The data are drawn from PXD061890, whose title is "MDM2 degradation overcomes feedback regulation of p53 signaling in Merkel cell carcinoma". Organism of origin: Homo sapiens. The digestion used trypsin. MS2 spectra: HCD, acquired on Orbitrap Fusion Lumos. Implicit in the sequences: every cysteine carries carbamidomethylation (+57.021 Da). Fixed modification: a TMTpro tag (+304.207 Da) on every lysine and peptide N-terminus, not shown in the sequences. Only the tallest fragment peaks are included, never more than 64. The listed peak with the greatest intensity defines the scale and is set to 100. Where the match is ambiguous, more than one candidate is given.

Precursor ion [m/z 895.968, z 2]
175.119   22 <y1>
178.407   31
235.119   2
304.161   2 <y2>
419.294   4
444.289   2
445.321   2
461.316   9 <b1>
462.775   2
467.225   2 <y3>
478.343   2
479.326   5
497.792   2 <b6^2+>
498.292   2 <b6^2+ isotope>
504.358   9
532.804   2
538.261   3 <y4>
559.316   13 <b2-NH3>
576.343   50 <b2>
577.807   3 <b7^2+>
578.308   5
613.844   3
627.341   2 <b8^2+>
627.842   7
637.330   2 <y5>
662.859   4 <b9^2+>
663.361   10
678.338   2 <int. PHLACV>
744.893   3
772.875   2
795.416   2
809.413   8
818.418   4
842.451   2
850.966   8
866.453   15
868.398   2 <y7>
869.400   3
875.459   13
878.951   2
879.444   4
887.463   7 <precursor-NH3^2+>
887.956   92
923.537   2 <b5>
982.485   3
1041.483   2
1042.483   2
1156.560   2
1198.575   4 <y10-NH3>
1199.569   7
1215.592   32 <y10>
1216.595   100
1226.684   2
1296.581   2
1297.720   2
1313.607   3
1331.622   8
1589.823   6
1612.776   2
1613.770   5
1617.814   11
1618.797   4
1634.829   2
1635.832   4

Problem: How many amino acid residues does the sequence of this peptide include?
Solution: Length: 12 residues.

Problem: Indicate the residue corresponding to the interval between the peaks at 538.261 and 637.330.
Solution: The spacing comes out at 99.069. That corresponds to valine (V), residue mass 99.068.

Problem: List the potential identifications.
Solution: RDPHLACVAYER
Assignment confidence: 99%

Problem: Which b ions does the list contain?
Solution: b1, b2, b5, b6, b7, b8 and b9.